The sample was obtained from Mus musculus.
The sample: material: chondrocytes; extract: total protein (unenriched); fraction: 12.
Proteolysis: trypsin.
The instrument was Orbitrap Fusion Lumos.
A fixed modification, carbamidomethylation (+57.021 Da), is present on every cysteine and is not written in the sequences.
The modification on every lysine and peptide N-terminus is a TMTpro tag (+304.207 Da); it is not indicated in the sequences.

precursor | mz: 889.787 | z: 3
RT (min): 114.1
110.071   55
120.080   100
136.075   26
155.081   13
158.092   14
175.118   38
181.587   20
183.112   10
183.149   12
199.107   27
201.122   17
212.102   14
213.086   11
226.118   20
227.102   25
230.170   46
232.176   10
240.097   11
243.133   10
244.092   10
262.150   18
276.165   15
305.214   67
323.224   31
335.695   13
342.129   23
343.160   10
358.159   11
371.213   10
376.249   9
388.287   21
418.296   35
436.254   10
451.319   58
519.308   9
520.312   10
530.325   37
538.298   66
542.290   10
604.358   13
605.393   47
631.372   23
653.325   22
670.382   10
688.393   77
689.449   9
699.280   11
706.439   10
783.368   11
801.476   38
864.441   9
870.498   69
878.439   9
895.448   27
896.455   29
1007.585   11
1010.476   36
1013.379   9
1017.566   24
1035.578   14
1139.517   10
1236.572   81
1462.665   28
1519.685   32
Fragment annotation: 175.118: y1 +R, 262.150: y2 +S, 538.298: y4 +LY, 653.325: y5 +D, 895.448: y7 +LE, 1010.476: y8 +D, 1139.517: y9 +E, 1236.572: y10 +P, 1462.665: y12 +PE, 1519.685: y13 +G, 530.325: b2 +PQ, 631.372: b3 +T, 688.393: b4 +G, 801.476: b5 +L, 1035.578: b7 +SF, 158.092: y1-17, 670.382: b4-18, 870.498: b6-18, 1017.566: b7-18, 1007.585: a7, 155.081: int. GP, 183.112: int. LS-18, 199.107: int. PE-28, 201.122: int. LS, 227.102: int. PE, 243.133: int. LE, 342.129: int. PED, 358.159: int. EDL, 699.280: int. PEDLED, 120.080: F immonium, 136.075: Y immonium, 305.214: intact tag, 896.455: y7 13C
Candidates, best first:
1) PQTGLSFLGPEPEDLEDLYSR, probability 99%
PTMs: only the fixed ones
Molecular formula: C113[13C]7H184N26[15N]2O40
Theoretical neutral mass: 2666.3400 Da
Bond coverage: 15 of 20
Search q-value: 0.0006
Source protein: 26S proteasome regulatory subunit 6B (Psmc4, P54775)
Location: 23-43